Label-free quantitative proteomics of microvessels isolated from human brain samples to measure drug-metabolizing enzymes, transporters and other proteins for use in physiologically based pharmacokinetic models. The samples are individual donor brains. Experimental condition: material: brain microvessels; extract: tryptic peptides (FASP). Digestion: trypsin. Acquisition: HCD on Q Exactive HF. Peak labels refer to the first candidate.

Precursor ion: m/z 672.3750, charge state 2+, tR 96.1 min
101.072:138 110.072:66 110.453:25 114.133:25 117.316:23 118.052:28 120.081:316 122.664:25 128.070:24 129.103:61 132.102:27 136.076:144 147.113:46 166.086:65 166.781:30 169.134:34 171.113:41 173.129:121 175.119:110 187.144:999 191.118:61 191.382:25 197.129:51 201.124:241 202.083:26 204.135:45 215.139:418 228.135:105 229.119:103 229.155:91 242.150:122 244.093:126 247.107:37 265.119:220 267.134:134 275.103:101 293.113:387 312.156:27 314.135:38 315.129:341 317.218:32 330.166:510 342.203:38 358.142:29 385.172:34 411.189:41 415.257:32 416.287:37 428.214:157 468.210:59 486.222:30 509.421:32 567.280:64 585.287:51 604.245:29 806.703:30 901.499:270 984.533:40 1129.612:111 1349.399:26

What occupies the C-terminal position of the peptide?
K (lysine).

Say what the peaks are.
ion	m/z
y1	147.113
y2	204.135
y3	317.218
y4	416.287
y9	901.499
y11	1129.612
b2	215.139
b3	330.166
y1-H2O	129.103
b2-H2O	197.129
b3-H2O	312.156
a2	187.144
internal PTD	314.135
internal IDL	342.203
internal PTDA	385.172
internal PTDAT	486.222
internal PTDATV	585.287

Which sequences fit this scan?
TIDLPTDATVIGK
Certainty: near certain, 99%
Competing matches: none close

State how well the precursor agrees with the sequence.
That is an error of +0.8 ppm, since the calculated m/z is 672.3745.

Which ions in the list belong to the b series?
b2 and b3.

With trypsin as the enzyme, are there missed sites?
Missed cleavages: none.